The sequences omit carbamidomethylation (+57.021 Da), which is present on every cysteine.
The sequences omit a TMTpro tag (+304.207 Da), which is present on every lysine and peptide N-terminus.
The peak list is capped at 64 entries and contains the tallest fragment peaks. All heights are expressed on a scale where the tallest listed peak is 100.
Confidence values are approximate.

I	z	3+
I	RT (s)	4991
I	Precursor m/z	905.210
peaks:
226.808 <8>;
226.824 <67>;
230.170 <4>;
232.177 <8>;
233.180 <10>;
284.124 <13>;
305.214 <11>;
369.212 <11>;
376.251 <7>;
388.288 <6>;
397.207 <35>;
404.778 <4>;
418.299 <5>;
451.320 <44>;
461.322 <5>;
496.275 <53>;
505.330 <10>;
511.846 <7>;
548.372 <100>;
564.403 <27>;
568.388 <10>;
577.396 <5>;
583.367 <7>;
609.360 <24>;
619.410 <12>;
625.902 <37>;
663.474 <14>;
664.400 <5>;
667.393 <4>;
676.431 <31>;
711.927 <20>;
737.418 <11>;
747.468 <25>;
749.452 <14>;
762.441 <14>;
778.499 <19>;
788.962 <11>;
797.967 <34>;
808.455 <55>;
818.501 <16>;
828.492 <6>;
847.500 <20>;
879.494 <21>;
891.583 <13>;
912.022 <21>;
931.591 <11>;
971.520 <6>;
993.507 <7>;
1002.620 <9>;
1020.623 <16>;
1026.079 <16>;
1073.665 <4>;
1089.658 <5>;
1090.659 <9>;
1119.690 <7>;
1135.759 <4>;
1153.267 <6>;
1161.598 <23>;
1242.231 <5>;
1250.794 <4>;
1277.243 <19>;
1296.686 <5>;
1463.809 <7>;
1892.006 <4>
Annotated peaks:
  305.214 tag ion
  376.251 b1
  404.778 b2++
  451.320 y1
  461.322 b3++
  511.846 b4++
  564.403 y2
  568.388 b5++
  625.902 b6++
  663.474 y3
  711.927 b8++
  762.441 b9++
  778.499 y4
  788.962 b10-H2O++
  797.967 b10++
  847.500 b11++
  891.583 y5
  912.022 b12++
  1002.620 y6-H2O
  1020.623 y6
  1026.079 b14++
  1119.690 y7
  1135.759 b5
  1250.794 b6
Plausible peptides:
1. AKLTLN(deam)GDTAVELDVLK, near certain
Molecular formula: C103[13C]21H212N22[15N]6O37
Calculated mass: 2712.6095 Da
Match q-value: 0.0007
Observed mass: 2712.608 Da
Residues whose order the peaks leave open: G7-D8

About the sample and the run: Proteolysis was carried out with trypsin. Acquisition instrument: Orbitrap Fusion Lumos.